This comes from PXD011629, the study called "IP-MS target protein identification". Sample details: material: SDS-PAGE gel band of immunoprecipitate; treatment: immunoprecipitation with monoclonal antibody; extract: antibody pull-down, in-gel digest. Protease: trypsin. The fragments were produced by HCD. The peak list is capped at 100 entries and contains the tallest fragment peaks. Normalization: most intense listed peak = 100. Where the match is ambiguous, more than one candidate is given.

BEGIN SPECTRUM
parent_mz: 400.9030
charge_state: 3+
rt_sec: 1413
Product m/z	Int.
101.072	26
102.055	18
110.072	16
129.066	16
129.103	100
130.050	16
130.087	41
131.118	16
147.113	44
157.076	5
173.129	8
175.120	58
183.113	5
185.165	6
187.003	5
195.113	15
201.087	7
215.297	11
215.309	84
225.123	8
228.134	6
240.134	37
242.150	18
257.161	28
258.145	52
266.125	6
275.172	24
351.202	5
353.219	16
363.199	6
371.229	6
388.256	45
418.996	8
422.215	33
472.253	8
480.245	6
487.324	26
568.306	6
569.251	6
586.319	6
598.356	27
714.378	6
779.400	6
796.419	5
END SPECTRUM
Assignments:
m/z 101.072: imm Q
m/z 102.055: imm E
m/z 129.103: b2++
m/z 130.087: y1-NH3
m/z 147.113: y1
m/z 201.087: internal-EA
m/z 228.134: internal-QV
m/z 242.150: internal-LQ
m/z 257.161: y2-H2O
m/z 258.145: y2-NH3
m/z 275.172: y2
m/z 371.229: y3-NH3
m/z 388.256: y3
m/z 487.324: y4
m/z 568.306: b5-H2O
m/z 586.319: b5
m/z 598.356: y5-NH3
m/z 714.378: b6
m/z 796.419: b7-NH3
Call: KKEAEQVLQK
Match confidence: very high
Formula: C52H93N15O17
Theoretical neutral mass: 1199.6874 Da
Precursor error: -0.2 ppm
Cleavages seen: 6 of 9
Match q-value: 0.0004
From protein: Non-structural maintenance of chromosomes element 1 homolog (NSMCE1, Q8WV22)
Protein positions: 143-152
Protein's organism: Homo sapiens
Order not shown by the fragments: E3-E5